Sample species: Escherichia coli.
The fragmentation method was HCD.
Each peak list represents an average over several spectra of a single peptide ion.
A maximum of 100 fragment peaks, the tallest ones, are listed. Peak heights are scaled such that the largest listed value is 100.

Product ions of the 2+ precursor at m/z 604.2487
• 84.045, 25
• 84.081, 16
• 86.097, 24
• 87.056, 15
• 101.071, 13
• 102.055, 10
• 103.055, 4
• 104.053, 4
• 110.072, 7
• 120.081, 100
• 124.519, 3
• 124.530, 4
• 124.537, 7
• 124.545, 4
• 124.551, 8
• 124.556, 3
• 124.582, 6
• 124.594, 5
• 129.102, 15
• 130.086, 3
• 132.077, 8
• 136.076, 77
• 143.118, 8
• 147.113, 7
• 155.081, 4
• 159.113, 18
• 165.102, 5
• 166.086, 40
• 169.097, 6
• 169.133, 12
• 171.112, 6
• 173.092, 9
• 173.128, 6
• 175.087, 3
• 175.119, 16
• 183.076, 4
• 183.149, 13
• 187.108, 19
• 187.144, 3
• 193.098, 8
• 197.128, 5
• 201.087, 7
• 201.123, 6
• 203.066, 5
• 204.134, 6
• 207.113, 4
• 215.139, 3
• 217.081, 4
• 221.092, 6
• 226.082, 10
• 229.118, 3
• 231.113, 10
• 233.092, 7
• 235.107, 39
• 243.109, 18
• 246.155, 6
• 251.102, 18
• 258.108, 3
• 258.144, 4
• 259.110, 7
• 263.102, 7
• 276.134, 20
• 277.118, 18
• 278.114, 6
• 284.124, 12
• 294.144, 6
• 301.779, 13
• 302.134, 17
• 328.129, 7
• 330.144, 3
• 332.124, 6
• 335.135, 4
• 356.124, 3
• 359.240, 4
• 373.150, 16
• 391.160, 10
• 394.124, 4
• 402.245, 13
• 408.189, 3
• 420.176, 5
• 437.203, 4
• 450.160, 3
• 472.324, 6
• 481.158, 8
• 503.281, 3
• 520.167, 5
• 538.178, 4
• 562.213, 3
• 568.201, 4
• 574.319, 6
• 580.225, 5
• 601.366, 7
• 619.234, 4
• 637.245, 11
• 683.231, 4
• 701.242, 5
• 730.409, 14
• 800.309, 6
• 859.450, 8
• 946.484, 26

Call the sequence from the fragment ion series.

A neutral mass of 1206.483 Da follows from the precursor at m/z 604.2487 with charge 2+.

Here is the y series, read from the C-terminus and starting from water plus a proton (19.018):
y1 166.086: +147.068 = F
y2 294.144: +128.058 = Q
y3 408.189: +114.045 = N
Between the last y ion and the whole peptide (MH+): 799.30 = a gap that this step does not resolve

b-ion series, N-terminus onward, starting at 1.007 (a proton):
b2 187.108: +186.101 = possibly S + V
b3 302.134: +115.026 = D
b5 580.225: +278.091 = possibly D + Y, or F + M, or M + M(+15.99)
b6 637.245: +57.020 = G
b7 800.309: +163.064 = Y
(MH+ - H2O) less the final b ion: 389.17 = a gap that this step does not resolve

Combined: {186.101}D{278.091}GYNQF. These steps give only the mass of each gap.

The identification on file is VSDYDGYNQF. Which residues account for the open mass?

Gap 186.101 -> VS (186.100)
Gap 278.091 -> YD (278.090)
Total: 1206.483 Da calculated, 1206.483 Da from the precursor.

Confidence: very high, 99%
Matched peaks: 84.05 -> Imm-Q-NH3, 87.06 -> Imm-N, 101.07 -> Imm-Q, 120.08 -> Imm-F, 136.08 -> Imm-Y, 159.11 -> a2, 166.09 -> y1, 169.10 -> b2-H2O, 187.11 -> b2, 276.13 -> y2-H2O, 277.12 -> y2-NH3, 284.12 -> b3-H2O, 294.14 -> y2, 302.13 -> b3, 335.14 -> GYN internal, 391.16 -> y3-NH3, 394.12 -> DYD internal, 408.19 -> y3, 450.16 -> DGYN internal, 481.16 -> SDYD internal, 562.21 -> b5-H2O, 580.23 -> b5, 619.23 -> b6-H2O, 637.25 -> b6, 800.31 -> b7